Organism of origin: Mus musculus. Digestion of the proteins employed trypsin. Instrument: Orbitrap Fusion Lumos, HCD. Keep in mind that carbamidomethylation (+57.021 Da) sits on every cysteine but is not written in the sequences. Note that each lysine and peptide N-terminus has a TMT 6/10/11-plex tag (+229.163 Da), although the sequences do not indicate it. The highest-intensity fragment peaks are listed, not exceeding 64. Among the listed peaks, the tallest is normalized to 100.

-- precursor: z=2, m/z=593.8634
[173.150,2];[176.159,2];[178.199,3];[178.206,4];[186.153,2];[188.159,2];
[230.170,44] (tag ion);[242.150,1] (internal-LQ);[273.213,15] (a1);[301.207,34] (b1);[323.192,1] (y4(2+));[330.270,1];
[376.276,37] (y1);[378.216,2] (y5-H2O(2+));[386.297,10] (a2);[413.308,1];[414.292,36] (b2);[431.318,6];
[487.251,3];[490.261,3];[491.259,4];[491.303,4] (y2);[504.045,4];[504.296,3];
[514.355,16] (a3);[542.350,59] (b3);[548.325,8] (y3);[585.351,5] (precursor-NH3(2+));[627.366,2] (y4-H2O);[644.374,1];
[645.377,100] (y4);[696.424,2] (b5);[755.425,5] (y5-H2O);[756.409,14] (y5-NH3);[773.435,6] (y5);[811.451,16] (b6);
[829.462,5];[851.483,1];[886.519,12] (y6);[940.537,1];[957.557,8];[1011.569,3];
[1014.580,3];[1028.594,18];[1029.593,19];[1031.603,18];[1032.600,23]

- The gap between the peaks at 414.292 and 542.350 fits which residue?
  The spacing of 128.058 matches glutamine (Q), whose residue mass is 128.059.

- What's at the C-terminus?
  K, that is, lysine.

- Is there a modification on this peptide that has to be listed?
  Negative.

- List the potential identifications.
  ALQPGDK
Estimated confidence: 0.99
Competing matches: -

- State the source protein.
  3-alpha-hydroxysteroid dehydrogenase type 1 (Akr1c14, Q91WT7), residues 121 to 127.

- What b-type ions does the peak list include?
  b1, b2, b3, b5 and b6.

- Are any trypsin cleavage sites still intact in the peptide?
  Zero.

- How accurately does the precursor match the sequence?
  Since the calculated m/z is 593.8634, the error works out to -0.1 ppm.